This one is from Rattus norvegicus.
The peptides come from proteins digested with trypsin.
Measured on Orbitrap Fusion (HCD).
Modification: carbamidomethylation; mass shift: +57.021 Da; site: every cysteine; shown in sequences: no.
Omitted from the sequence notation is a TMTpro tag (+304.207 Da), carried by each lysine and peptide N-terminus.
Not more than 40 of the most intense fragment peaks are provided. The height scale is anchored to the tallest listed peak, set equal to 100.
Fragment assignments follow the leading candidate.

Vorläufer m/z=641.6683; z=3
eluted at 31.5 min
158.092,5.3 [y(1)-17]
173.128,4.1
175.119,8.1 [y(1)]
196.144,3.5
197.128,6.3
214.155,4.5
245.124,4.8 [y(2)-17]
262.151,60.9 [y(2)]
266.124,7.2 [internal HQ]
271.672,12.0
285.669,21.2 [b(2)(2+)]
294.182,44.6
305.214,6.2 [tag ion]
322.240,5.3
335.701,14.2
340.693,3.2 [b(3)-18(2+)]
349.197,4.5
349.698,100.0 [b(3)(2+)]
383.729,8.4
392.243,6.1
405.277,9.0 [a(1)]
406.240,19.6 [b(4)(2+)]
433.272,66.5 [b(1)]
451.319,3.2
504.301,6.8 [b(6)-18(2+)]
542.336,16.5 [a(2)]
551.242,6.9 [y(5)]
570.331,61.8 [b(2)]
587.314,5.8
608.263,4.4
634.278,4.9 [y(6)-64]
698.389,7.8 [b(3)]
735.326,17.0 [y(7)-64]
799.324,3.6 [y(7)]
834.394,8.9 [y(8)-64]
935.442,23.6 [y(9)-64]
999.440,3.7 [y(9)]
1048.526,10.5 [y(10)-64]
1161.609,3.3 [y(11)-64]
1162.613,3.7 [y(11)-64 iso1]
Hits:
1) QHQLITVTM(ox)SSDSR (confidence 99%)
PTMs: oxidation on M9 | Formula: C73[13C]7H136N22[15N]2O28S | Calculated monoisotopic mass: 1921.9852 Da | Precursor mass error: -1.1 ppm | Intensity explained: 79% | Cleavages seen: 9 of 13 | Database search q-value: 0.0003 | Source protein: Ac1164 (Pdhx, Q7TQ85) | Location: 501-514 | Measured neutral mass: 1921.983 Da | Order not shown by the fragments: T6-V7, T8-M9, S10-D12